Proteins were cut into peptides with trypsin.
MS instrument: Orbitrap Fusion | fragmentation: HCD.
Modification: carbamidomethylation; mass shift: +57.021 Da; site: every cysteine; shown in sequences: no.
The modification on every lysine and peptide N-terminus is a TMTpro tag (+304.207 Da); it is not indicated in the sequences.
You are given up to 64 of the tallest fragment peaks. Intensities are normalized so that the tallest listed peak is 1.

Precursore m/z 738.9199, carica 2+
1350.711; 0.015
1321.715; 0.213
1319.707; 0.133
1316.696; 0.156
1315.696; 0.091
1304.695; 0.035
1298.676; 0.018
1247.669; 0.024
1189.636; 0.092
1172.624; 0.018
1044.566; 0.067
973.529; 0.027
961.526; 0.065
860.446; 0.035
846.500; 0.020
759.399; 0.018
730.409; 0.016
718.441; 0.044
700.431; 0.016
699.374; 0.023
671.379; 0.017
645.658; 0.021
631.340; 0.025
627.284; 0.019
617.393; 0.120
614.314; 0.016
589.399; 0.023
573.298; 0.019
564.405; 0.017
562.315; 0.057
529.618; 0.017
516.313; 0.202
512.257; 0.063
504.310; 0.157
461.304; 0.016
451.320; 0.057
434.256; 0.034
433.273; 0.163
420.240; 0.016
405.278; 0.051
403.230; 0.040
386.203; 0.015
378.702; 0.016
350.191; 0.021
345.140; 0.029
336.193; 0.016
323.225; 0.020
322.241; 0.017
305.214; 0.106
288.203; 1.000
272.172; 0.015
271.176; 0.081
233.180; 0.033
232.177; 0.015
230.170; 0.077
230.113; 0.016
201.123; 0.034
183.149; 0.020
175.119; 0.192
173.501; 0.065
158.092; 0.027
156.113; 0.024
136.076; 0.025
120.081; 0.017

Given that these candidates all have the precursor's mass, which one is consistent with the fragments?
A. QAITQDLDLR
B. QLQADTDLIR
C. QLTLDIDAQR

A, that is, QAITQDLDLR. Matched b and y ion counts: 16 for A, 7 for B and 3 for C.

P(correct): 99%
Fragment ions: 158.09 is y1-NH3, 175.12 is y1, 230.11 is TQ internal, 271.18 is y2-NH3, 288.20 is y2, 305.21 is cleaved tag, 345.14 is TQD internal, 386.20 is y3-NH3, 403.23 is y3, 405.28 is a1, 433.27 is b1, 504.31 is b2, 516.31 is y4, 589.40 is a3, 614.31 is y5-NH3, 617.39 is b3, 631.34 is y5, 700.43 is b4-H2O, 718.44 is b4, 730.41 is parent-NH3²⁺, 759.40 is y6, 846.50 is b5, 860.45 is y7, 961.53 is b6, 973.53 is y8, 1044.57 is y9, 1189.64 is b8